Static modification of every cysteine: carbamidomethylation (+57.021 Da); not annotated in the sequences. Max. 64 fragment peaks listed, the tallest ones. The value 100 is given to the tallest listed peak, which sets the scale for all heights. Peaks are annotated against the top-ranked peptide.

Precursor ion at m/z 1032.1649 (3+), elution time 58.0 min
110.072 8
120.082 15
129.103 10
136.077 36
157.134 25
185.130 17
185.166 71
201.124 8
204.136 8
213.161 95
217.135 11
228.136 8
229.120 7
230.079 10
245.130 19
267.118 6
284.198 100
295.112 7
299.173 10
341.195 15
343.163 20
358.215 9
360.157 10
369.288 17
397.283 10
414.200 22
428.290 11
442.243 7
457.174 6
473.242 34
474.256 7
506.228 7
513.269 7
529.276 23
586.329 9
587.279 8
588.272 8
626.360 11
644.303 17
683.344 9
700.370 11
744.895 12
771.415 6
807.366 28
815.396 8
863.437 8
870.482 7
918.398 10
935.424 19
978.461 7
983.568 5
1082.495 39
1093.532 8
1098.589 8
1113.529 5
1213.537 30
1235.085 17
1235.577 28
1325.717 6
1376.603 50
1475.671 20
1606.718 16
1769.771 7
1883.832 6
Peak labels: 204.136 y2, 341.195 y3, 442.243 y4, 529.276 y5, 644.303 y6, 807.366 y7, 935.424 y8, 1082.495 y9, 1213.537 y10, 1376.603 y11, 1475.671 y12, 1606.718 y13, 1769.771 y14, 1883.832 y15, 213.161 b2, 284.198 b3, 397.283 b4, 626.360 b6, 870.482 b8, 983.568 b9, 1098.589 b10, 1325.717 b12, 129.103 y1-H2O, 918.398 y8-NH3, 185.166 a2, 369.288 a4, 157.134 int(AI-CO), 185.130 int(AI), 201.124 int(ID-CO), 217.135 int(PF-CO), 228.136 int(IN), 229.120 int(ID), 230.079 int(ND), 245.130 int(PF), 267.118 int(YM-CO), 295.112 int(YM), 299.173 int(AIN), 343.163 int(IND), 358.215 int(PFI), 360.157 int(DPF), 414.200 int(AIND), 473.242 int(DPFI), 506.228 int(DLNY), 586.329 int(PFIDL), 700.370 int(PFIDLN), 110.072 immonium H, 120.082 immonium F, 136.077 immonium Y
Best hit: IVAINDPFIDLNYMVYMFQYDSTHGK
ID confidence: confident
Lower-ranked matches: -
Modifications: none | Theoretical neutral mass: 3093.4616 Da | Precursor mass error: +3.6 ppm | Bond coverage: 21 of 25 | Organism: Homo sapiens | Order taken from the database: I1-V2, N5-D6, P7-F8, G25-K26

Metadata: Species: Homo sapiens. Precursor fragmentation: HCD.